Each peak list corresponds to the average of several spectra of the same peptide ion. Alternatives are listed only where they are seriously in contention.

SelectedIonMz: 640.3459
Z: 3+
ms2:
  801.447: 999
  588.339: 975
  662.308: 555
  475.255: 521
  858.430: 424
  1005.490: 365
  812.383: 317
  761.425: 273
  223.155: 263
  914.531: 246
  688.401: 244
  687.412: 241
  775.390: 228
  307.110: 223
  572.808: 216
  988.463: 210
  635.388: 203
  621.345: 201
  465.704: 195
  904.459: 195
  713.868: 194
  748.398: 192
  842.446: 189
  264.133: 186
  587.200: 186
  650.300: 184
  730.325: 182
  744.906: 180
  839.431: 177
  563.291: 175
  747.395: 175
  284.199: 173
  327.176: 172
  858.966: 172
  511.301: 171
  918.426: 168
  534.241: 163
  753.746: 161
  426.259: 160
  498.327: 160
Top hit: QGISEFLTEINVISNVR
Chance of being right: 0.90
Not ruled out: n/a
Modifications: none | Share of listed intensity explained: 43%
Fragment annotation:
  475.255 y4
  588.339 y5
  687.412 y6
  801.447 y7
  914.531 y8
  572.808 y10^2+
  662.308 b6
  775.390 b7
  858.430 b8-H2O
  747.395 a7

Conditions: organism=Zea mays. Fragmentation was carried out by CID.